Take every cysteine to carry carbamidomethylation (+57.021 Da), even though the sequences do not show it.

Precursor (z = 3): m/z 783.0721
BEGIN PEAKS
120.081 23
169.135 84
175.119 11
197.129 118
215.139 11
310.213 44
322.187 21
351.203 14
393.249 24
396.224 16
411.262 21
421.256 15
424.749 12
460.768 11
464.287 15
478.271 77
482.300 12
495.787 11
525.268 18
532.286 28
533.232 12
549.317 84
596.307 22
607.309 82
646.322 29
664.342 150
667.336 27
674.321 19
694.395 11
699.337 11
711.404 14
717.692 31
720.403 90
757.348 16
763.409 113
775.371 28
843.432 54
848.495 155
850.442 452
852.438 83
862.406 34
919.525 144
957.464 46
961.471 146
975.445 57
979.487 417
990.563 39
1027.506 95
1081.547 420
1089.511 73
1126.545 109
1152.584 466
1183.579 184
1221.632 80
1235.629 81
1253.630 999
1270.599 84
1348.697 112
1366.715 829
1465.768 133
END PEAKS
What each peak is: y1 +R 175.119, y2 +F 322.187, y3 +V 421.256, y4 +Q 549.317, y5 +D 664.342, y6 +V 763.409, y7 +S 850.442, y8 +E 979.487, y9 +F 1126.545, y10 +G 1183.579, y11 +S 1270.599, b8 848.495, b9 +A 919.525, b10 +A 990.563, b13 +SSG 1221.632, y4-NH3 532.286, y5-H2O 646.322, y8-H2O 961.471, y16-H2O++ 862.406, internal LPAN 396.224, internal PANIE 525.268, internal PANIEA 596.307, imm F 120.081
Plausible peptides:
#1 LPLPANIEAASSGFESVDQVFR - 99%
Elemental formula: C105H163N27O34
Theoretical neutral mass: 2346.1856 Da
Share of listed intensity explained: 36%
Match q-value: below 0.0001

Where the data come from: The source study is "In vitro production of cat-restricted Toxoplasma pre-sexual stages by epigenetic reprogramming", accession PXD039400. The study covers Homo sapiens and Toxoplasma gondii RH. Sample details: strain: RH AP2XII-1 mAID / AP2XI-2 mAID; material: infected human foreskin fibroblast cells; genotype: AP2XII-1 and AP2XI-2 conditional double knockdown (auxin-inducible degron); treatment: indole-3-acetic acid (AP2 depletion); time: 48 h; medium: DMEM with 10% fetal bovine serum. Proteins were cut into peptides with trypsin. Instrument = Q Exactive HF.